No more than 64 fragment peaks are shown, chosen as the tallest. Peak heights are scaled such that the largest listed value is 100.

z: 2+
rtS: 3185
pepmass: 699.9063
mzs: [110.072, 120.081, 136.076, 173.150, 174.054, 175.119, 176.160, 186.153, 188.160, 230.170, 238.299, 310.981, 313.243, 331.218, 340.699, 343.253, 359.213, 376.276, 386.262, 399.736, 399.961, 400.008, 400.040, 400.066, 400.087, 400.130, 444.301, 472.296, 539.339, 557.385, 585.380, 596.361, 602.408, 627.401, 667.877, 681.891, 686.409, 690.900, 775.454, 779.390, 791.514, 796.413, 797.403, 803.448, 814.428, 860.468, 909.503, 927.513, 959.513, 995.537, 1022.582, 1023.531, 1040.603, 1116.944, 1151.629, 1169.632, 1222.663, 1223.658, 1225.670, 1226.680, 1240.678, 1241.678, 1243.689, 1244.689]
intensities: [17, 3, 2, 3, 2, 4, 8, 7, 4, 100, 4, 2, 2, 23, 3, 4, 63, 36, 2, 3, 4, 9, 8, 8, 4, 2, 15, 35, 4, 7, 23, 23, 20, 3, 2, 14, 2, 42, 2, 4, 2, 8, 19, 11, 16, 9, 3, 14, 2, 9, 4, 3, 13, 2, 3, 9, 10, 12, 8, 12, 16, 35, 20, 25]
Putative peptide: [+229.1629]-ELLW[+31.9898]GYK[+229.1629]
Probability correct: 90%
Not ruled out: none
Elemental formula: C61[13C]8H105N11[15N]2O17; Mass error: +1.4 ppm; Intensity explained: 61%; Neutral mass: 1397.798 Da
Annotated peaks:
Y immonium 136.076
cleaved tag 230.170
a1 331.218
b1 359.213
y1 376.276
a2 444.301
b2 472.296
y2 539.339
a3 557.385
b3 585.380
y3 596.361
parent-H2O²⁺ 690.900
a4 775.454
y4-H2O 796.413
y4-NH3 797.403
b4 803.448
y4 814.428
b5 860.468
y5 927.513
a6 995.537
b6 1023.531
y6 1040.603

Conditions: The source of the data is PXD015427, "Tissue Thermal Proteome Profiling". The sample is from Rattus norvegicus. Digestion: trypsin. For these measurements the instrument was Q Exactive and fragmentation was done by HCD.